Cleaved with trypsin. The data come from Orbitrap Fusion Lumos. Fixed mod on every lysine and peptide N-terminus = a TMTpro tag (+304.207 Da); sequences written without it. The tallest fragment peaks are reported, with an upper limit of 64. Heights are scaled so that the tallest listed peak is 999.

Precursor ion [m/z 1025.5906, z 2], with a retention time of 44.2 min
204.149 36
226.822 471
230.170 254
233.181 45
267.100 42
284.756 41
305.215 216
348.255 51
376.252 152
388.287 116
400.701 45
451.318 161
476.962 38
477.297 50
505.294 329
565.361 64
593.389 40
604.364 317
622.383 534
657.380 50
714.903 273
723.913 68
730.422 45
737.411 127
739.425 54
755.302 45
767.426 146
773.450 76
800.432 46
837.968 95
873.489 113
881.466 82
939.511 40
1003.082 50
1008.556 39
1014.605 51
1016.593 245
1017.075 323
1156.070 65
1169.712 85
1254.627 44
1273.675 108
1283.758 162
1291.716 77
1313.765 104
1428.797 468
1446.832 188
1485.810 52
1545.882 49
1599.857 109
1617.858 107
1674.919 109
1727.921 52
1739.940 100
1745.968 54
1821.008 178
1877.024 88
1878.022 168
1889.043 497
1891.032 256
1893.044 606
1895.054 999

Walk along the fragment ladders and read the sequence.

The precursor has m/z 1025.5906 and charge 2+, which gives a neutral mass of 2049.167 Da.

Take water plus a proton (19.018) as the start and read the y series from the C-terminus:
y1 451.318: +432.300 = K(+304.21)
y2 565.361: +114.043 = N
y3 622.383: +57.022 = G
y4 737.411: +115.028 = D
y5 1169.712: +432.301 = K(+304.21)
y6 1283.758: +114.046 = N
y7 1446.832: +163.074 = Y
y8 1545.882: +99.050 = V
y9 1674.919: +129.037 = E
MH+ exceeds the last y ion by 375.25, corresponding to A with the terminal +304.21

Stepping through the b ions from the N-terminus, beginning from a proton (1.007):
b1 376.252: +375.245 = A with the terminal +304.21
b2 505.294: +129.042 = E
b3 604.364: +99.070 = V
b4 767.426: +163.062 = Y
b5 881.466: +114.040 = N
b6 1313.765: +432.299 = K(+304.21)
b7 1428.797: +115.032 = D
b8 1485.810: +57.013 = G
b9 1599.857: +114.047 = N
MH+ minus water minus the last b ion: 432.31 = K(+304.21)

The spectrum is assigned to AEVYNKDGNK, calculated mass 2049.168 Da.

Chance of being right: 0.99
Annotation: {"305.22": "whole tag", "348.26": "a1", "376.25": "b1", "451.32": "y1", "477.30": "a2", "505.29": "b2", "565.36": "y2", "604.36": "b3", "622.38": "y3", "657.38": "b6++", "714.90": "b7++", "723.91": "y7++", "737.41": "y4", "739.43": "a4", "767.43": "b4", "773.45": "y8++", "800.43": "b9++", "837.97": "y9++", "881.47": "b5", "1016.59": "precursor-H2O++", "1017.08": "precursor-NH3++", "1169.71": "y5", "1283.76": "y6", "1313.77": "b6", "1428.80": "b7", "1446.83": "y7", "1485.81": "b8", "1545.88": "y8", "1599.86": "b9", "1674.92": "y9"}